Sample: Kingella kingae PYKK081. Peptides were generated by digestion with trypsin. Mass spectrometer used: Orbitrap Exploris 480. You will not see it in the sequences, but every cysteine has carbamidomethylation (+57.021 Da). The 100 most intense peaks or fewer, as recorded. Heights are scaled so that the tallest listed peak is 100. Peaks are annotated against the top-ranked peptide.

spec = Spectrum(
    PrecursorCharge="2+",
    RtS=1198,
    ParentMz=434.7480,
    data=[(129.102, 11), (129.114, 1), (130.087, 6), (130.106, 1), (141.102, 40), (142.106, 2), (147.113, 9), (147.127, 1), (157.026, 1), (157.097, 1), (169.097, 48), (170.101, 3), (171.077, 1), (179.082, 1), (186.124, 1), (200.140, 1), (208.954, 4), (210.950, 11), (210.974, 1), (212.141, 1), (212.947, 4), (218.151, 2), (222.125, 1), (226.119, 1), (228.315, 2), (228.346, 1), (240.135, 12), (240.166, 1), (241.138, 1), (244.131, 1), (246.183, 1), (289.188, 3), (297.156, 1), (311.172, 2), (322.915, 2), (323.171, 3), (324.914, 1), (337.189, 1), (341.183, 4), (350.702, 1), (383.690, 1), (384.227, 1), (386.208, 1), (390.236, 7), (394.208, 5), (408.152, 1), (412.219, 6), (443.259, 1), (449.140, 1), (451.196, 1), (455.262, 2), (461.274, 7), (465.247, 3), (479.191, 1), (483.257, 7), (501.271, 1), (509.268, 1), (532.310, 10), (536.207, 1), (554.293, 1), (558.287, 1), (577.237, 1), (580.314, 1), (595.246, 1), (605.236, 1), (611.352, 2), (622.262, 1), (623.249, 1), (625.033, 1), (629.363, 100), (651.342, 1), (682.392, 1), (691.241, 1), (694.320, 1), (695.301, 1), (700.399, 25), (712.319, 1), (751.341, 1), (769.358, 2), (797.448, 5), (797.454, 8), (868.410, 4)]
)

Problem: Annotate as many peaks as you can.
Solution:
ion	m/z
y1-H2O	129.102
y1-NH3	130.087
y1-H2O isotope	130.106
a2	141.102
a2 isotope	142.106
y1	147.113
b2	169.097
b2 isotope	170.101
y2-H2O	200.140
a3	212.141
y2	218.151
b3-H2O	222.125
int AAT-H2O	226.119
b3	240.135
b3 isotope	241.138
int AAT	244.131
y3	289.188
int APAA	311.172
b4	337.189
int PAAT	341.183
y8++	350.702
y4	390.236
int PAATA	412.219
y5-H2O	443.259
y5	461.274
int PAATAA	483.257
y6	532.310
b7	580.314
y7-H2O	611.352
y7	629.363
b8	651.342
y8-H2O	682.392
y8	700.399
y9	797.454

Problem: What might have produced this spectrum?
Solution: APAPAATAAK
Est. probability: 0.99

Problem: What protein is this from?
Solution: Thiol:disulfide interchange protein (dsbC, A0AAX2J347), residues 31 to 40.